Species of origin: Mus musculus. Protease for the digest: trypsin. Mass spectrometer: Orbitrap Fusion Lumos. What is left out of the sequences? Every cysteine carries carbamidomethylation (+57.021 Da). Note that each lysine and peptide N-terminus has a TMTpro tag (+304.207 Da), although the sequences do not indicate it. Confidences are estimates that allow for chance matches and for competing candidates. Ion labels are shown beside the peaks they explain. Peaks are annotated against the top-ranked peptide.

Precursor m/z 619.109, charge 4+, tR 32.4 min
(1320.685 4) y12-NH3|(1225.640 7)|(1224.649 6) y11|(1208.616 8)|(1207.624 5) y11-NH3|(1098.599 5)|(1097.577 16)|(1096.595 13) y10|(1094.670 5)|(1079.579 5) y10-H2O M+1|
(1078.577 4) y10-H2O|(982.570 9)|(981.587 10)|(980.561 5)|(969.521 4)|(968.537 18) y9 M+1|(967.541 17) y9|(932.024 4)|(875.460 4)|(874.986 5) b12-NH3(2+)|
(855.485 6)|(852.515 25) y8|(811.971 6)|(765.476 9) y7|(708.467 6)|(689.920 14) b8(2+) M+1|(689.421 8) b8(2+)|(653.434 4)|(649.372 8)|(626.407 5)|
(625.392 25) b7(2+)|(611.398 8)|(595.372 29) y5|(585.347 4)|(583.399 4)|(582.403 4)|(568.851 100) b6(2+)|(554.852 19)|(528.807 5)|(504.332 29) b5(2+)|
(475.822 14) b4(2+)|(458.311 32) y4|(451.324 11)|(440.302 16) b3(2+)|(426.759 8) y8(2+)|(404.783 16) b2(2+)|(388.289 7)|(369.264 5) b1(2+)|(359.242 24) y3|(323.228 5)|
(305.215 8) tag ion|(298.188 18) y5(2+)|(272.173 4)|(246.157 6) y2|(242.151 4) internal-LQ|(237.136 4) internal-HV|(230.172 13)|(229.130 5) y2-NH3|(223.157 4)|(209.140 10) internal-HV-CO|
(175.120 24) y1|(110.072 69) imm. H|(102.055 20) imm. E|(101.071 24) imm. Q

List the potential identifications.
KAAAGELQEDSGLHVLAR
Confidence: firm

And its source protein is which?
EF hand domain containing 2 (Efhd2, Q8C845), residues 159 to 176.

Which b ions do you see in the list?
b1, b2, b3, b4, b5, b6, b7 and b8.

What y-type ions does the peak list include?
y1, y2, y3, y4, y5, y7, y8, y9, y10 and y11.

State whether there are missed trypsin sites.
Cleavage did not occur after K1; the total is 1.